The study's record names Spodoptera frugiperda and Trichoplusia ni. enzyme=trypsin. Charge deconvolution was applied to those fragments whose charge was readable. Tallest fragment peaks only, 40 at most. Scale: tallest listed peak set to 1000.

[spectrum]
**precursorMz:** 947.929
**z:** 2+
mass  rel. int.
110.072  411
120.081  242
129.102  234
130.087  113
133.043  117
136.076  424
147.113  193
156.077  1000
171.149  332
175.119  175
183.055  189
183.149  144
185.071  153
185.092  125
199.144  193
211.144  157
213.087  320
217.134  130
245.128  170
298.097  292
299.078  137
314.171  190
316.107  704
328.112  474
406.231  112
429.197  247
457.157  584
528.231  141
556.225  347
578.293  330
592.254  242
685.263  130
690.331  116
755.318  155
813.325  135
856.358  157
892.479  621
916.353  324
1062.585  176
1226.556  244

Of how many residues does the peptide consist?
Residue count: 15.

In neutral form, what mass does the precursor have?
1893.843 Da, calculated as (m/z − 1.00728) × 2.

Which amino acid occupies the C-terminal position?
Histidine [H].

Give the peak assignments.
- y1, 156.077
- y2, 316.107
- internal PDDE, 457.157
- internal PDD, 328.112
- imm(Y), 136.076
- imm(H), 110.072
- internal PDDEV, 556.225
- y2-H2O, 298.097
- y3, 429.197
- y9, 1226.556
- y4, 592.254
- y6, 856.358
- b2, 211.144
- y5, 755.318
- a2, 183.149
- internal PDDEVE, 685.263
- imm(C(cam)), 133.043

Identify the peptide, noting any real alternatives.
IPDDEVEQLTYYLC[+57.0215]H
P(correct): 99%

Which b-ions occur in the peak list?
b2.

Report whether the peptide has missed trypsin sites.
Zero missed sites.

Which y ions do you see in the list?
y1, y2, y3, y4, y5, y6 and y9.

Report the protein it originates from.
Protein argonaute-2 isoform X1 (LOC118265413, A0A9R0F667, Spodoptera frugiperda), residues 1035 to 1049 (other genes whose proteins hold it: 4).